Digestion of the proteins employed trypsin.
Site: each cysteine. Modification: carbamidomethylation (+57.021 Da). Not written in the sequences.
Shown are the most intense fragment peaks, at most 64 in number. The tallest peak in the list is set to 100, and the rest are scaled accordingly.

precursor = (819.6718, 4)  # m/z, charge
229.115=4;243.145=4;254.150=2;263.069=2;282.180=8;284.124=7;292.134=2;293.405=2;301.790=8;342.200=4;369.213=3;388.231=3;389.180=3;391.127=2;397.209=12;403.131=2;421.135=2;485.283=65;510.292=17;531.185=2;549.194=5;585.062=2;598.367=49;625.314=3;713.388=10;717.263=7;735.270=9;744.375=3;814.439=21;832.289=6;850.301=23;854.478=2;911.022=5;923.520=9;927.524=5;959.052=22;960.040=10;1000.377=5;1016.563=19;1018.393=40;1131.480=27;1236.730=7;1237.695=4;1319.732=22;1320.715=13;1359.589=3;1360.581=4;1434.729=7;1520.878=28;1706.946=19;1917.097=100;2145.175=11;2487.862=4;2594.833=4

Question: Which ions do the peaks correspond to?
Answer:
243.145	y5++
254.150	int. PGV
263.069	int. M(+15.99)D
282.180	int. PAL
284.124	int. DPA
342.200	int. LID
388.231	y4
391.127	int. M(+15.99)DQ
397.209	int. DPAL
403.131	b4-H2O
421.135	b4
485.283	y5
510.292	int. PALID
531.185	b5-H2O
549.194	b5
598.367	y6
713.388	y7
717.263	b6-H2O
735.270	b6
814.439	y8
832.289	b7-H2O
850.301	b7
927.524	y9
959.052	y18++
1000.377	b9-H2O
1016.563	y19++
1018.393	b9
1131.480	b10
1236.730	y12
1359.589	b12
1520.878	y14
1706.946	y16
1917.097	y18
2145.175	y20

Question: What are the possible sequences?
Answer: GTM(+15.99)DQWDPALIDPLADQRPVILTDIPGVGR
Certainty: 99%